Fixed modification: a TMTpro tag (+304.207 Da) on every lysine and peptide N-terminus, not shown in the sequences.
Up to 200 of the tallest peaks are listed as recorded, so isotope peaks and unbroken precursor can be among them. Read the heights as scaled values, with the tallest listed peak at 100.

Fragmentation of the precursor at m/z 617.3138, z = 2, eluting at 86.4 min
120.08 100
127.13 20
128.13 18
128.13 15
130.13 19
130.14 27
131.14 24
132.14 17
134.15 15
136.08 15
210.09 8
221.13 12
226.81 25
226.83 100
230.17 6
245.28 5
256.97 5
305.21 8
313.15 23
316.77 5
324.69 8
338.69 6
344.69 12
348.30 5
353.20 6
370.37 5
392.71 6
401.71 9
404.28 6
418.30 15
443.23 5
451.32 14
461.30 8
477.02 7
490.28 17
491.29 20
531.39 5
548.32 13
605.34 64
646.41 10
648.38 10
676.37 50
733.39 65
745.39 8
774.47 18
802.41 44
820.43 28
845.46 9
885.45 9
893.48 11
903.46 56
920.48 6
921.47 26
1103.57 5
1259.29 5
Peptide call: WGGAGSTFF
How sure: firm, 99%
Molecular formula: C53[13C]7H81N11[15N]2O15
Backbone bonds with an ion: 7 of 8
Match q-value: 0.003
Protein: Short/branched chain specific acyl-CoA dehydrogenase, mitochondrial (Bd1973, Q6MLN4)
Protein positions: 68-76
Species: Bdellovibrio bacteriovorus
Neutral mass: 1232.613 Da
Order not shown by the fragments: none
Annotated peaks: 120.08 immonium F | 127.13 tag reporter | 128.13 tag reporter | 128.13 tag reporter | 130.13 tag reporter | 130.14 tag reporter | 131.14 tag reporter | 132.14 tag reporter | 134.15 tag reporter | 305.21 intact tag | 313.15 y2 | 491.29 b1 | 548.32 b2 | 605.34 b3 | 648.38 a4 | 676.37 b4 | 733.39 b5 | 802.41 b6-H2O | 820.43 b6 | 893.48 a7 | 903.46 b7-H2O | 921.47 b7

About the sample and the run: The sample was digested using trypsin. Measurements were performed with Orbitrap Fusion Lumos as the instrument.